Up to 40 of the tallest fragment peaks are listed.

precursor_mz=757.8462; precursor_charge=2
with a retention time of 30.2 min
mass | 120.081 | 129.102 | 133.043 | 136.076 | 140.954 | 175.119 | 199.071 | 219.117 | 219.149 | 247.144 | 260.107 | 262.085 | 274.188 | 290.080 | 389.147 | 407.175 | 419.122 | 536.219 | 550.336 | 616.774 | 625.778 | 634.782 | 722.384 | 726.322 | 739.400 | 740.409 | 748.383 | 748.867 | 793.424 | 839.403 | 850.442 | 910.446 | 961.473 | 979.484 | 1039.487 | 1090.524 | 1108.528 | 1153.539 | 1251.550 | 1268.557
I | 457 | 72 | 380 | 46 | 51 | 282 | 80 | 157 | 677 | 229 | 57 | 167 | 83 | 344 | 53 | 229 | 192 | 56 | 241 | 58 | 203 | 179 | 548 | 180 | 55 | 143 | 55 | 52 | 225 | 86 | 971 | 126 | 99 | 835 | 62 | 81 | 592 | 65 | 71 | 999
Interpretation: FVC[Carbamidomethyl]EEGAGDYIVR (fairly high)
Modified residues: carbamidomethylation on C3
Molecular formula: C66H99N17O22S
Precursor mass error: -6.1 ppm
Explained intensity: 86%
Bonds covered: 9 of 12
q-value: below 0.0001
Stretches of unproven order: F1-V2, G8-D9, Y10-I11
Matched peaks: 120.081 [immonium F], 133.043 [immonium C(cam)], 136.076 [immonium Y], 175.119 [y1], 219.149 [a2], 247.144 [b2], 260.107 [internal-VC[Carbamidomethyl]], 262.085 [internal-C[Carbamidomethyl]E-CO], 274.188 [y2], 290.080 [internal-C[Carbamidomethyl]E], 389.147 [internal-VC[Carbamidomethyl]E], 407.175 [b3], 419.122 [internal-C[Carbamidomethyl]EE], 536.219 [b4], 550.336 [y4], 625.778 [y11-H2O²⁺], 634.782 [y11²⁺], 722.384 [y6], 793.424 [y7], 850.442 [y8], 961.473 [y9-H2O], 979.484 [y9], 1090.524 [y10-H2O], 1108.528 [y10], 1268.557 [y11]

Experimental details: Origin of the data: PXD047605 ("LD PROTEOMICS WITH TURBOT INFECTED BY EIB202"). The sample derives from Scophthalmus maximus. Recorded for this sample: material: liver lipid droplets; time: 48 hours post-injection; treatment: PBS injection (control). Digest: trypsin. Run on Q Exactive HF, fragmented with HCD.